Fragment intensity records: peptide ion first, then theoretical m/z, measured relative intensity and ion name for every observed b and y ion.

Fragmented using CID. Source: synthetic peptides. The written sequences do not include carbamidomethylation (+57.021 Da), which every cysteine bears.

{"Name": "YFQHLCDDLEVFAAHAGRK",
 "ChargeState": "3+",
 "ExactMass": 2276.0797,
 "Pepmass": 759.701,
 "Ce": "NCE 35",
 "msms": [[216.140, 1, "y4^2"], [284.669, 10, "y5^2"], [303.214, 9, "y2"], [311.139, 6, "b2"], [320.188, 4, "y6^2"], [345.174, 3, "b5^2"], [355.706, 10, "y7^2"], [360.235, 8, "y3"], [425.189, 3, "b6^2"], [429.241, 14, "y8^2"], [431.272, 27, "y4"], [439.198, 7, "b3"], [478.775, 18, "y9^2"], [540.216, 7, "b8^2"], [543.296, 5, "y10^2"], [568.331, 29, "y5"], [576.257, 16, "b4"], [599.838, 20, "y11^2"], [639.369, 32, "y6"], [657.352, 31, "y12^2"], [661.280, 29, "b10^2"], [689.341, 30, "b5"], [710.406, 39, "y7"], [710.814, 39, "b11^2"], [784.348, 4, "b12^2"], [794.880, 44, "y14^2"], [819.867, 7, "b13^2"], [849.371, 7, "b6"], [851.422, 58, "y15^2"], [855.385, 8, "b14^2"], [857.474, 37, "y8"], [919.952, 100, "y16^2"], [923.914, 9, "b15^2"], [956.542, 12, "y9"], [959.433, 20, "b16^2"], [964.398, 18, "b7"], [983.981, 20, "y17^2"], [987.944, 4, "b17^2"], [1057.516, 6, "y18^2"], [1065.994, 7, "b18^2"], [1079.425, 16, "b8"], [1085.585, 7, "y10"], [1192.509, 4, "b9"], [1198.669, 2, "y11"], [1313.696, 1, "y12"], [1321.552, 16, "b10"], [1420.620, 6, "b11"], [1567.689, 2, "b12"], [1638.726, 1, "b13"], [1709.763, 2, "b14"]]}

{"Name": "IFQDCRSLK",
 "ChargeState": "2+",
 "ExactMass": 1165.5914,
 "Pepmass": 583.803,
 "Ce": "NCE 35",
 "msms": [[252.169, 1, "y4^2"], [260.197, 3, "y2"], [261.160, 14, "b2"], [332.184, 3, "y5^2"], [347.229, 4, "y3"], [389.218, 7, "b3"], [453.727, 42, "y7^2"], [454.208, 42, "b7^2"], [503.330, 6, "y4"], [504.245, 17, "b4"], [510.750, 6, "b8^2"], [527.261, 100, "y8^2"], [663.361, 60, "y5"], [664.276, 17, "b5"], [778.388, 37, "y6"], [820.377, 6, "b6"], [906.446, 48, "y7"], [907.409, 25, "b7"], [1020.493, 41, "b8"], [1053.515, 5, "y8"]]}

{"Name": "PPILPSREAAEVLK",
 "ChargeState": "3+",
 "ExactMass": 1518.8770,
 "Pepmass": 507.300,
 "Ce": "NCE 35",
 "msms": [[147.113, 1, "y1"], [180.136, 1, "y3^2"], [195.113, 1, "b2"], [260.197, 2, "y2"], [280.176, 1, "y5^2"], [308.197, 2, "b3"], [359.265, 5, "y3"], [380.216, 1, "y7^2"], [381.237, 1, "b7^2"], [421.281, 5, "b4"], [445.758, 1, "b8^2"], [458.267, 1, "y8^2"], [481.277, 1, "b9^2"], [488.308, 2, "y4"], [501.783, 1, "y9^2"], [516.795, 2, "b10^2"], [518.334, 1, "b5"], [550.309, 14, "y10^2"], [559.345, 1, "y5"], [581.317, 27, "b11^2"], [605.366, 1, "b6"], [606.851, 31, "y11^2"], [630.851, 37, "b12^2"], [663.393, 27, "y12^2"], [687.393, 19, "b13^2"], [711.919, 100, "y13^2"], [759.425, 1, "y7"], [761.467, 1, "b7"], [890.509, 1, "b8"], [915.526, 1, "y8"], [961.547, 1, "b9"], [1002.558, 1, "y9"], [1032.584, 1, "b10"], [1099.611, 1, "y10"], [1161.626, 1, "b11"], [1212.695, 1, "y11"], [1260.695, 1, "b12"], [1325.779, 1, "y12"]]}

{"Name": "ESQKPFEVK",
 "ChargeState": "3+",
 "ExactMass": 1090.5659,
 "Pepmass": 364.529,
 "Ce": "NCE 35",
 "msms": [[147.113, 3, "y1"], [188.116, 1, "y3^2"], [217.082, 1, "b2"], [237.121, 1, "b4^2"], [246.181, 8, "y2"], [261.650, 1, "y4^2"], [310.176, 29, "y5^2"], [345.140, 4, "b3"], [374.224, 100, "y6^2"], [375.224, 37, "y3"], [438.253, 16, "y7^2"], [473.235, 4, "b4"], [473.237, 4, "b8^2"], [522.292, 4, "y4"], [570.288, 1, "b5"], [619.345, 9, "y5"], [717.357, 1, "b6"], [747.440, 1, "y6"], [846.399, 1, "b7"]]}

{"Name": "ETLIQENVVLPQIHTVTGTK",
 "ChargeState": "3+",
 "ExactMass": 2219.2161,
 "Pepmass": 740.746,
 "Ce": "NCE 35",
 "msms": [[231.098, 1, "b2"], [248.160, 1, "y2"], [253.153, 1, "y5^2"], [305.182, 1, "y3"], [344.182, 3, "b3"], [372.206, 1, "y7^2"], [406.230, 1, "y4"], [457.266, 3, "b4"], [492.777, 1, "y9^2"], [505.298, 1, "y5"], [541.304, 36, "y10^2"], [585.324, 2, "b5"], [597.846, 22, "y11^2"], [606.346, 1, "y6"], [647.380, 17, "y12^2"], [696.914, 9, "y13^2"], [714.367, 2, "b6"], [753.936, 16, "y14^2"], [807.946, 1, "b14^2"], [818.457, 44, "y15^2"], [828.410, 1, "b7"], [856.489, 1, "y8"], [858.470, 1, "b15^2"], [882.486, 100, "y16^2"], [908.004, 1, "b16^2"], [927.478, 2, "b8"], [939.028, 29, "y17^2"], [958.528, 1, "b17^2"], [984.547, 1, "y9"], [987.039, 1, "b18^2"], [995.570, 14, "y18^2"], [1026.547, 2, "b9"], [1037.563, 1, "b19^2"], [1046.094, 1, "y19^2"], [1081.600, 5, "y10"], [1139.631, 2, "b10"], [1194.684, 1, "y11"], [1236.683, 1, "b11"], [1293.753, 1, "y12"], [1364.742, 1, "b12"], [1477.826, 1, "b13"]]}